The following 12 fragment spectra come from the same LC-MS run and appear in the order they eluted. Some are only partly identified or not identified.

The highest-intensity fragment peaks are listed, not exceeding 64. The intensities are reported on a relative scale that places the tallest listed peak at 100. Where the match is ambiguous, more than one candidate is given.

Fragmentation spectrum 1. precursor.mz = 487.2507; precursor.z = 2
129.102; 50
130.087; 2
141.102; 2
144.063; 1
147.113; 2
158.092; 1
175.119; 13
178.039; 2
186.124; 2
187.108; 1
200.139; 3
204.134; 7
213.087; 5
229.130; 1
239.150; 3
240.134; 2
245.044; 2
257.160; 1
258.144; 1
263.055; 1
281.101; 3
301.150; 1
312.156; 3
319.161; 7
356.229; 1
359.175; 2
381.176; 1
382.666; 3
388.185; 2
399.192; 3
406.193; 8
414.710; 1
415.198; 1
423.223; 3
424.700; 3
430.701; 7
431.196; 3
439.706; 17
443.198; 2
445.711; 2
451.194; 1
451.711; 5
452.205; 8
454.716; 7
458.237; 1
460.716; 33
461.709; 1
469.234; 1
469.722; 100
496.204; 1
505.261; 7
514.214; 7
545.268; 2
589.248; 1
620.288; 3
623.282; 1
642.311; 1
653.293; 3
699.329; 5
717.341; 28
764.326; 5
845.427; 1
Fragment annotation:
147.113: y(1) +K
319.161: y(2) +D[+57.0215]
406.193: y(3) +S
186.124: b(2) +KG
129.102: y(1)-H2O
130.087: y(1)-NH3
301.150: y(2)-H2O
388.185: y(3)-H2O
Call: KGGDLPSD[+57.0215]K
Posterior probability: 25%
Alternatives: KGGDLPSDK[+57.0215], 10%

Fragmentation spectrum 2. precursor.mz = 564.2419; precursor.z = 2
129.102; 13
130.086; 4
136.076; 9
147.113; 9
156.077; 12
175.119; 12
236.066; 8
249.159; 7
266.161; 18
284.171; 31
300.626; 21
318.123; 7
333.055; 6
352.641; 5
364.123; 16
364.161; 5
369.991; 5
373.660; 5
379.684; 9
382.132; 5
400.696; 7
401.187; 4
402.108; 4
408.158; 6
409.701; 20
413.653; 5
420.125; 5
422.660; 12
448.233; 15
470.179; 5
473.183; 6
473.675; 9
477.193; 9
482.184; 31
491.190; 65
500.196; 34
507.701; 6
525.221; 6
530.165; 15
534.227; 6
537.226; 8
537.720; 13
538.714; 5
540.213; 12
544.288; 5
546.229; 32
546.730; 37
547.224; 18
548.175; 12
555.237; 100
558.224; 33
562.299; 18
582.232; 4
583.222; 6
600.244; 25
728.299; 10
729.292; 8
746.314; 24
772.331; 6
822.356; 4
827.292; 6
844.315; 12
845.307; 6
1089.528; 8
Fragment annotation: -
Call: unknown

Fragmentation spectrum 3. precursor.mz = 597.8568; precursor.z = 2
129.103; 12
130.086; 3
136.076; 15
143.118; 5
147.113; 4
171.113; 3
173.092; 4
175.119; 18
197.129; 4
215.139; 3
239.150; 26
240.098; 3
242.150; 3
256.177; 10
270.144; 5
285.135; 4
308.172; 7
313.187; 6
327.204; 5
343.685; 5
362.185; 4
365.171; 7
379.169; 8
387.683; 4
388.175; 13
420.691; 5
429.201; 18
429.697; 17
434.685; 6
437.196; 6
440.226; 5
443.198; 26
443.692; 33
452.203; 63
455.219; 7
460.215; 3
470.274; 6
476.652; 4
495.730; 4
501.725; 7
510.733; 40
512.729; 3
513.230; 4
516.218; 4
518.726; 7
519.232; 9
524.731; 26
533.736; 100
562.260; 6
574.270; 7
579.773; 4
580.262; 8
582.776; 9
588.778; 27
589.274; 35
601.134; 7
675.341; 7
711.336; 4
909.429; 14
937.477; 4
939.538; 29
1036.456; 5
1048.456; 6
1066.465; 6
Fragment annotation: -
Call: unidentified

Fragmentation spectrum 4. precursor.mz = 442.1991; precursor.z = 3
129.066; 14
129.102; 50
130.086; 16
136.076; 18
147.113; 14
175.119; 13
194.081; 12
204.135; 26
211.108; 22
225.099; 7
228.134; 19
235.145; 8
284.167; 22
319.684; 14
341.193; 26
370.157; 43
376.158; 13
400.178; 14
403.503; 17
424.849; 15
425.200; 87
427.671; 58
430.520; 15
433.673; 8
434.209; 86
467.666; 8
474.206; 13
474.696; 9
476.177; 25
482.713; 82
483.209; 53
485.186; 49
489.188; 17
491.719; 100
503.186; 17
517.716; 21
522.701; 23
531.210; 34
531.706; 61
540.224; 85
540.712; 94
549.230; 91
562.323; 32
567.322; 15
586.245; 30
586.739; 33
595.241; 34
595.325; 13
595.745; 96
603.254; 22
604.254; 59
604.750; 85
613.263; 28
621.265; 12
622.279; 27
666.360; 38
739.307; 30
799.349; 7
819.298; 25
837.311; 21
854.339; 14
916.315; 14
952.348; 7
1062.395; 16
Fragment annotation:
147.113: y(1) +K
204.135: y(2) +G
341.193: y(3) +H
621.265: y(5) +E[+37.9469]I
434.209: y(7)++ +FV
491.719: y(8)++ +D
549.230: y(9)++ +D
613.263: y(10)++ +Q
228.134: b(2) +VQ
129.102: y(1)-H2O
130.086: y(1)-NH3
603.254: y(5)-H2O
425.200: y(7)-H2O++
482.713: y(8)-H2O++
483.209: y(8)-NH3++
540.224: y(9)-H2O++
604.254: y(10)-H2O++
604.750: y(10)-NH3++
211.108: b(2)-NH3
Call: VQDDFVEIHGK with a calcium ion in place of two protons (+37.947 Da); the site is not settled
Posterior probability: 90%
Alternatives: none
Protein's organism: Homo sapiens

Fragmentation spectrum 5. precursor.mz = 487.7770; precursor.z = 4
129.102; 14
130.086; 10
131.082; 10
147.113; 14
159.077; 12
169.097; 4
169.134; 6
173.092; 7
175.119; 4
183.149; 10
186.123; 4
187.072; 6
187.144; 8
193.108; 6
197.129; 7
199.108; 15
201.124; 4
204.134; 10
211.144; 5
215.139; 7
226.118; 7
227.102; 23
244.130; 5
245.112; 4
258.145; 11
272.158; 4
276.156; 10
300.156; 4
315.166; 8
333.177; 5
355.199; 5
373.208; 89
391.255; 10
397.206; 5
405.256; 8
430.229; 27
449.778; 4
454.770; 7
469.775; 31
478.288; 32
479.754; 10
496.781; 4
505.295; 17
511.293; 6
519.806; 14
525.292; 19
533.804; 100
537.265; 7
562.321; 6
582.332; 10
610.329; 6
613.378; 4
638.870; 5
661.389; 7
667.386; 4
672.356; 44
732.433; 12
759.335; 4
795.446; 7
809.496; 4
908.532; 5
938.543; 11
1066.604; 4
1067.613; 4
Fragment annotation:
147.113: y(1) +K
276.156: y(2) +E
373.208: y(3) +P
672.356: y(6) +GEI
159.077: b(2) +SA
272.158: b(3) +L
613.378: b(5) +K[+57.0215]R
809.496: b(7) +PV
405.256: b(7)++
938.543: b(8) +E
469.775: b(8)++
1066.604: b(9) +Q
533.804: b(9)++
582.332: b(10)++ +P
638.870: b(11)++ +L
667.386: b(12)++ +G
129.102: y(1)-H2O
130.086: y(1)-NH3
258.145: y(2)-H2O
355.199: y(3)-H2O
525.292: b(9)-NH3++
131.082: a(2)
169.134: internal PV-CO
183.149: internal PL-CO
187.072: internal GE
197.129: internal PV
199.108: internal PE-CO
211.144: internal PL
226.118: internal QP
227.102: internal PE
300.156: internal LGE
397.206: internal PLGE
1067.613: b(9) iso1
Call: SALK[+57.0215]RPVEQPLGEIPEK
Posterior probability: 65%
Alternatives: [+57.0215]-SALKRPVEQPLGEIPEK, 5%

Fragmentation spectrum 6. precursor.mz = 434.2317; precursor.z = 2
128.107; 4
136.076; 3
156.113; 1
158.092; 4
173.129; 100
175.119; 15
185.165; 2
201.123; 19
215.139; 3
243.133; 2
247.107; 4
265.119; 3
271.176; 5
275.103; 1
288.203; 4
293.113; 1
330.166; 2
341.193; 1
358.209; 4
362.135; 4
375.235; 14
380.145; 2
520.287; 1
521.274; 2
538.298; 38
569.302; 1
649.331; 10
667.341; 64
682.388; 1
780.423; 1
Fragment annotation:
175.119: y(1) +R
288.203: y(2) +L
375.235: y(3) +S
538.298: y(4) +Y
667.341: y(5) +E
780.423: y(6) +L
201.123: b(2) +SL
330.166: b(3) +E
158.092: y(1)-NH3
271.176: y(2)-NH3
358.209: y(3)-NH3
520.287: y(4)-H2O
521.274: y(4)-NH3
649.331: y(5)-H2O
173.129: a(2)
215.139: internal LE-CO
243.133: internal LE
265.119: internal EY-CO
275.103: internal EY-H2O
293.113: internal EY
362.135: internal EYS-H2O
380.145: internal EYS
136.076: imm(Y)
Call: SLEYSLR
Posterior probability: 99%
Alternatives: none
Mass error: -1.1 ppm
Cleavages seen: 6 of 6

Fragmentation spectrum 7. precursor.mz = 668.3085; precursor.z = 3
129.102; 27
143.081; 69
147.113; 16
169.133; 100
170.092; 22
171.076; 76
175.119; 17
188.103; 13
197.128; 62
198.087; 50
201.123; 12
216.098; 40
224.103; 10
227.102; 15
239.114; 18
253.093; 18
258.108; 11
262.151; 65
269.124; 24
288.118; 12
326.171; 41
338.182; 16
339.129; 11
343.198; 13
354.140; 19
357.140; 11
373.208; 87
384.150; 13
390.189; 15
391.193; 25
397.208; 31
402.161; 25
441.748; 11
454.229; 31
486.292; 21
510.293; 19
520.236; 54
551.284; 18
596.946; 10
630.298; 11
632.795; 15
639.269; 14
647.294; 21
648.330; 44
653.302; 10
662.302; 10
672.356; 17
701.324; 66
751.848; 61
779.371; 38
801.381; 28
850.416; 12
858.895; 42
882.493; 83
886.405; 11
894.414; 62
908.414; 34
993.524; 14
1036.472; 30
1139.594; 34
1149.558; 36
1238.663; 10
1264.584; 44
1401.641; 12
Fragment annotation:
175.119: y(1) +R
262.151: y(2) +S
391.193: y(3) +E
520.236: y(4) +E
648.330: y(5) +K
779.371: y(6) +M
390.189: y(6)++
908.414: y(7) +E
1036.472: y(8) +Q
1149.558: y(9) +L
1264.584: y(10) +D
632.795: y(10)++
1401.641: y(11) +H
701.324: y(11)++
751.848: y(12)++ +T
801.381: y(13)++ +V
858.895: y(14)++ +D
894.414: y(15)++ +A
630.298: y(16)+++ +T
216.098: b(2) +[+57.0215]-GT
402.161: b(4) +AD
198.087: b(2)-H2O
269.124: b(3)-H2O
384.150: b(4)-H2O
188.103: a(2)
662.302: precursor-H2O+++
201.123: internal VT
239.114: internal TH
253.093: internal HD
258.108: internal QE
288.118: internal TAD
338.182: internal VTH
354.140: internal THD
Call: [+57.0215]-GTADVTHDLQEMKEESR
Posterior probability: 70%
Alternatives: none

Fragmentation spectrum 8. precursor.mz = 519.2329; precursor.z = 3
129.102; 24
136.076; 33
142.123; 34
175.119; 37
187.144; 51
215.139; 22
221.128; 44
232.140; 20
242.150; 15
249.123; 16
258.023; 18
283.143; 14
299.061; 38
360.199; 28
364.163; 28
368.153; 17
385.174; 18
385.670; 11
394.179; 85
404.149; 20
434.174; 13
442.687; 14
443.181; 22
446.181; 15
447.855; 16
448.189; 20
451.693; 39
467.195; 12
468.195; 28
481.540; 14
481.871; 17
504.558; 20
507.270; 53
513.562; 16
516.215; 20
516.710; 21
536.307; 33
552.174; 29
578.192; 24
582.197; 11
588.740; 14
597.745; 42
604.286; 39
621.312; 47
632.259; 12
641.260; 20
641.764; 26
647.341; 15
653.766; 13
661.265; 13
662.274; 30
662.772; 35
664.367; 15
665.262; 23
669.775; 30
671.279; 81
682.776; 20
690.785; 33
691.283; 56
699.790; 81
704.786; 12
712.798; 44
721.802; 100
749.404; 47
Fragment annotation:
175.119: y(1) +R
232.140: y(2) +G
360.199: y(3) +Q
507.270: y(4) +F
621.312: y(5) +N
749.404: y(6) +K
451.693: y(7)++ +D[+37.9469]
516.215: y(8)++ +E
597.745: y(9)++ +Y
671.279: y(10)++ +F
447.855: y(10)+++
721.802: y(11)++ +T
481.540: y(11)+++
215.139: b(2) +IT
468.195: b(7)++
662.772: b(10)++ +NFQ
691.283: b(11)++ +G
604.286: y(5)-NH3
442.687: y(7)-H2O++
443.181: y(7)-NH3++
588.740: y(9)-H2O++
662.274: y(10)-H2O++
712.798: y(11)-H2O++
682.776: b(11)-NH3++
187.144: a(2)
513.562: precursor-NH3+++
221.128: internal TF-CO
249.123: internal TF
136.076: imm(Y)
448.189: y(10)+++ iso1
481.871: y(11)+++ iso1
Call: ITFYEDKNFQGR plus a calcium ion in place of two protons (+37.947 Da), site not determined
Posterior probability: 90%
Alternatives: none
Protein's organism: Homo sapiens

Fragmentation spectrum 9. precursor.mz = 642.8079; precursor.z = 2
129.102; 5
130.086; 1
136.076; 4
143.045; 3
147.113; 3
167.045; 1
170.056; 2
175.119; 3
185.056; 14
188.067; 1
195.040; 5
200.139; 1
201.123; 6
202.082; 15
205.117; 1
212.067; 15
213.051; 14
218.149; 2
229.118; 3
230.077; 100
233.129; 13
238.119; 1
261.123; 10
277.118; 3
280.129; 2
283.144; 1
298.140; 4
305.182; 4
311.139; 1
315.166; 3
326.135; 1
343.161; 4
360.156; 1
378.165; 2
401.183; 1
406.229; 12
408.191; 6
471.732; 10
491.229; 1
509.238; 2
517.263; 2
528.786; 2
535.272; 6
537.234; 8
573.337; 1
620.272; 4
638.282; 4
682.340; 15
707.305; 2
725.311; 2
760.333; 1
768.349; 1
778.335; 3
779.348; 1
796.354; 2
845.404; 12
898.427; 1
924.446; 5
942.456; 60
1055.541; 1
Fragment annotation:
147.113: y(1) +K
218.149: y(2) +A
305.182: y(3) +S
406.229: y(4) +T
535.272: y(5) +E
682.340: y(6) +F
845.404: y(7) +Y
942.456: y(8) +P
471.732: y(8)++
1055.541: y(9) +I
230.077: b(2) +N[+0.9840]N
343.161: b(3) +I
129.102: y(1)-H2O
130.086: y(1)-NH3
200.139: y(2)-H2O
201.123: y(2)-NH3
517.263: y(5)-H2O
924.446: y(8)-H2O
212.067: b(2)-H2O
213.051: b(2)-NH3
326.135: b(3)-NH3
202.082: a(2)
315.166: a(3)
233.129: internal PY-CO
261.123: internal PY
277.118: internal FE
283.144: internal YF-CO
311.139: internal YF
360.156: internal FET-H2O
378.165: internal FET
408.191: internal PYF
537.234: internal PYFE
638.282: internal PYFET
725.311: internal PYFETS
136.076: imm(Y)
Call: N[+0.9840]NIPYFETSAK
Posterior probability: 65%
Alternatives: NN[+0.9840]IPYFETSAK, 30%
Protein's organism: Homo sapiens

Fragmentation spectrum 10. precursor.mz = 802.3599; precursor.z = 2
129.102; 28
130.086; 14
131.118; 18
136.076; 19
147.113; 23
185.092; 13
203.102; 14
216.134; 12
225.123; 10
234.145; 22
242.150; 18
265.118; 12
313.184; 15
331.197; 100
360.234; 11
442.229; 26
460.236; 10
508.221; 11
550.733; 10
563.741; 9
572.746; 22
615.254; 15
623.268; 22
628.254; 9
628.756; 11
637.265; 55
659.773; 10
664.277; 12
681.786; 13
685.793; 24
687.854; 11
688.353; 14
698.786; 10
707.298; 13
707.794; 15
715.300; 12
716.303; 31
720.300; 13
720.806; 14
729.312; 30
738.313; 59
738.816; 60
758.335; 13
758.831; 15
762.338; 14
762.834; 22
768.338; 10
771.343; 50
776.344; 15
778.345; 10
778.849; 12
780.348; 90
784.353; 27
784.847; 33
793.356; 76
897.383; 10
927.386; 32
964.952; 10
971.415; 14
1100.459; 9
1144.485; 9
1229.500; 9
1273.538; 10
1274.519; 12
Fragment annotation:
147.113: y(1) +K
234.145: y(2) +S
331.197: y(3) +P
460.236: y(4) +E
681.786: y(12)++
242.150: b(2) +LQ
1144.485: b(10)
1273.538: b(11) +E
129.102: y(1)-H2O
130.086: y(1)-NH3
216.134: y(2)-H2O
313.184: y(3)-H2O
442.229: y(4)-H2O
225.123: b(2)-NH3
793.356: precursor-H2O++
Call: LQGTLFSTEEEPSK, carrying a calcium ion in place of two protons (+37.947 Da) at an undetermined site
Posterior probability: 40%
Alternatives: none

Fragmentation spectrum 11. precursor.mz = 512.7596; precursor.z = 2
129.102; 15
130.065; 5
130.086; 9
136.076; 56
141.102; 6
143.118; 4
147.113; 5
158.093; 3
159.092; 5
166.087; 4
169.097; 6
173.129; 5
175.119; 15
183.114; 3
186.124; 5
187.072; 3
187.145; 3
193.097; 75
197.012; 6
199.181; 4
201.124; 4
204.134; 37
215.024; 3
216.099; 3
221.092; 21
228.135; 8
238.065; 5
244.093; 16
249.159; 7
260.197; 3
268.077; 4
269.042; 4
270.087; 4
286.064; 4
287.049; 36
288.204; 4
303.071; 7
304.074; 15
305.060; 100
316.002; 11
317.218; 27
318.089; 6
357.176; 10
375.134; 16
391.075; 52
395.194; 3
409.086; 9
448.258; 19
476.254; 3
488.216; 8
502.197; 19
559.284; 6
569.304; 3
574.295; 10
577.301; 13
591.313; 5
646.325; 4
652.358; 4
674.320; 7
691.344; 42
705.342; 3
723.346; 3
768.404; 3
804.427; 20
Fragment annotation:
147.113: y(1) +K
260.197: y(2) +L
448.258: y(3) +M[+57.0215]
577.301: y(4) +E
691.344: y(5) +N
804.427: y(6) +I
221.092: b(2) +GY
129.102: y(1)-H2O
130.086: y(1)-NH3
674.320: y(5)-NH3
193.097: a(2)
357.176: internal INE
136.076: imm(Y)
Call: GYINEM[+57.0215]LK
Posterior probability: 60%
Alternatives: GYINEMLK[+57.0215], 5%

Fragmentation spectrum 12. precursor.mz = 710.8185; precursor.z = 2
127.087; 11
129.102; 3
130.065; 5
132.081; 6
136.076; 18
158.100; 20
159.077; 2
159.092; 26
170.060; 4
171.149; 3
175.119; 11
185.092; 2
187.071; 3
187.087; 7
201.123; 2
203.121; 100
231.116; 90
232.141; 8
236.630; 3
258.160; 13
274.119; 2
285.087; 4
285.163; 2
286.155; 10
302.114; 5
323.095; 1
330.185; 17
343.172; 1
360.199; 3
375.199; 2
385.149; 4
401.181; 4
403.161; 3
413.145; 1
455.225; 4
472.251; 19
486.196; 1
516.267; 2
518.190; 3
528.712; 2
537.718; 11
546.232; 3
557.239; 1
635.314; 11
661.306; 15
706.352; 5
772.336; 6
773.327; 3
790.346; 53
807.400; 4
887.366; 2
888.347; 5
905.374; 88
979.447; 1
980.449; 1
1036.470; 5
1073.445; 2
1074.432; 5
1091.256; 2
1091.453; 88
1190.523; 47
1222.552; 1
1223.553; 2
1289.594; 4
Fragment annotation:
175.119: y(1) +R
232.141: y(2) +G
360.199: y(3) +Q
661.306: y(6) +D[-18.0106]GF
790.346: y(7) +E
905.374: y(8) +D
1091.453: y(9) +W
546.232: y(9)++
1190.523: y(10) +V
1289.594: y(11) +V
231.116: b(2) +MV
330.185: b(3) +V
516.267: b(4) +W
343.172: y(3)-NH3
772.336: y(7)-H2O
773.327: y(7)-NH3
887.366: y(8)-H2O
888.347: y(8)-NH3
1073.445: y(9)-H2O
1074.432: y(9)-NH3
537.718: y(9)-NH3++
203.121: a(2)
258.160: internal VW-CO
274.119: internal WD-CO
286.155: internal VW
302.114: internal WD
401.181: internal VWD
159.092: imm(W)
Call: MVVWDED[-18.0106]GFQGR
Posterior probability: 85%
Alternatives: none
Mass error: -1.2 ppm
Cleavages seen: 9 of 11
Protein's organism: Homo sapiens

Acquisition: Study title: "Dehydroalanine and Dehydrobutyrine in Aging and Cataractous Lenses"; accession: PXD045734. Source organism: Homo sapiens. Sample details: material: lens fiber cells; extract: urea-insoluble fraction. Protease for the digest: trypsin. Instrument: Q Exactive (fragmentation by HCD).